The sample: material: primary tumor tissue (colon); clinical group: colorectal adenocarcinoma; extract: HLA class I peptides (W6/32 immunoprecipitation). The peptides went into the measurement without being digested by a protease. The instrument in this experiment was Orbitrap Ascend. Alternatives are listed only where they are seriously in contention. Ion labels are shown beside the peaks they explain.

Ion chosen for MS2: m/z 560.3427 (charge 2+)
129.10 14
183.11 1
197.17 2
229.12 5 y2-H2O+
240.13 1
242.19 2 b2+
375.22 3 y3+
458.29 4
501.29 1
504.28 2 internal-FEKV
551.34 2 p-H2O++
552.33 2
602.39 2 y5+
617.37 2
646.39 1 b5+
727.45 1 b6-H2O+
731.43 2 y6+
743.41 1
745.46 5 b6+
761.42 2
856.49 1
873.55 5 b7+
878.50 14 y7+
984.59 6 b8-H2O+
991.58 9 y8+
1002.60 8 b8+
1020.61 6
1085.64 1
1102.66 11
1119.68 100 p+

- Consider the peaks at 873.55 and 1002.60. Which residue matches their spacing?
  They sit 129.05 apart, and that matches glutamate (E) (residue mass 129.04).

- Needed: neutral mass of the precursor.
  From (m/z − 1.00728) × 2 we get 1118.671 Da.

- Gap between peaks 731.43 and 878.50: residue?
  It works out to 147.07, which fits phenylalanine (F) (residue mass 147.07).

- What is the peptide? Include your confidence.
  KLFEKVKEV, probability 99%

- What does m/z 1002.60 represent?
  Identity of m/z 1002.60: b8+ - the first 8 residues (KLFEKVKE), charge 1+.

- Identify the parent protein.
  Fatty acyl-CoA reductase 2 (FAR2, Q96K12), residues 63 to 71.

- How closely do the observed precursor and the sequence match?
  Error +0.8 ppm vs. calculated m/z 560.3422.

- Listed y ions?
  y3, y5, y6, y7 and y8.